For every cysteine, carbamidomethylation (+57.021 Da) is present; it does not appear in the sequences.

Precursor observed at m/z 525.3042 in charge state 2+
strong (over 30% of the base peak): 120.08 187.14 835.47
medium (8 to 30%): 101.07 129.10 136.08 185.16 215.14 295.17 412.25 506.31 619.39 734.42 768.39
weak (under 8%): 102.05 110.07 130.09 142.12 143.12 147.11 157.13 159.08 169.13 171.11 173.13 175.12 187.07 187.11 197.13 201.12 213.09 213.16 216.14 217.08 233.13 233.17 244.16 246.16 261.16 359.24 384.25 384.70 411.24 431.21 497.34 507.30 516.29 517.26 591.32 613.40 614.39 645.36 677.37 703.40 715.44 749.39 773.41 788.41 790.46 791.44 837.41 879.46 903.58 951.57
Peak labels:
187.14	a2
835.47	y7
120.08	imm. F
215.14	b2
619.39	y5
734.42	y6
506.31	y4
175.12	y1
233.17	int LF-CO
516.29	precursor-H2O 2+
359.24	y3
197.13	b2-H2O
261.16	int LF
217.08	int TD
246.16	y2
431.21	b4
Possible peptides:
1. TITDLFLAR 0.99
Modifications: none; Mass error: +2.0 ppm; Share of listed intensity explained: 59%; Precursor neutral mass: 1048.594 Da; Order not shown by the fragments: T1-I2

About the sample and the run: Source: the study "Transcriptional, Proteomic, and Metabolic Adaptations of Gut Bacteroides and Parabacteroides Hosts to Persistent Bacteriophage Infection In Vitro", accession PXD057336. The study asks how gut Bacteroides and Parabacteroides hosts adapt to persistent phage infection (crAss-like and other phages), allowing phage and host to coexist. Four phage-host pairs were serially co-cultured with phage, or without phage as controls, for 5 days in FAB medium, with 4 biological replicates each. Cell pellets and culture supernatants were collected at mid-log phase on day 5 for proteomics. The peptides result from digestion with trypsin. Data were collected with HCD fragmentation on Orbitrap Exploris 480.